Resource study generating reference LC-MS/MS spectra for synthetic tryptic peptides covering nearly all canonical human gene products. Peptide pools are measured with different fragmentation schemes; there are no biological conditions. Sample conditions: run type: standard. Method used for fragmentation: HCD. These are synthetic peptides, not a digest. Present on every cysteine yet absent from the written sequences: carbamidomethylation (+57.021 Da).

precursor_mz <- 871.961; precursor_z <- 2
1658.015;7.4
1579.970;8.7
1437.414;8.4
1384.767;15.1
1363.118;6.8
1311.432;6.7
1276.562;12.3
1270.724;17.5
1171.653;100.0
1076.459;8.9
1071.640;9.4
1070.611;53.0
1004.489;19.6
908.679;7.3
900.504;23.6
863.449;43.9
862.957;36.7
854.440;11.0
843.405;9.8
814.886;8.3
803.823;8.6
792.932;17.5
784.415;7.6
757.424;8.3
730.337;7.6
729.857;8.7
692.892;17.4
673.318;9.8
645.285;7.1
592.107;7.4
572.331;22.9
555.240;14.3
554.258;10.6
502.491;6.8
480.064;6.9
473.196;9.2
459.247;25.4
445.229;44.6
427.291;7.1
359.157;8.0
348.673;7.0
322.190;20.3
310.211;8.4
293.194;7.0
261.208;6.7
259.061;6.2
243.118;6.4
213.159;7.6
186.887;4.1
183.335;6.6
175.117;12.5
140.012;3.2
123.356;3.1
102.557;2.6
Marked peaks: 175.117 = y1 +R, 322.190 = y2 +F, 459.247 = y3 +H, 572.331 = y4 +L, 900.504 = y7 +NTI, 1070.611 = y9 +GL, 1171.653 = y10 +T, 1270.724 = y11 +V, 1384.767 = y12 +N, 692.892 = y12 2+, 757.424 = y13 2+ +E, 792.932 = y14 2+ +A, 359.157 = b4, 473.196 = b5 +N, 673.318 = b7 +VT, 730.337 = b8 +G, 843.405 = b9 +L, 784.415 = y14-NH3 2+, 554.258 = b6-H2O, 555.240 = b6-NH3, 862.957 = prec-H2O 2+, 863.449 = prec-NH3 2+
Putative peptide: GTAENVTGLNTILHFR
Match confidence: 0.99
Could also be: nothing close
PTMs: none; Formula: C76H123N23O24; Bonds covered: 12 of 15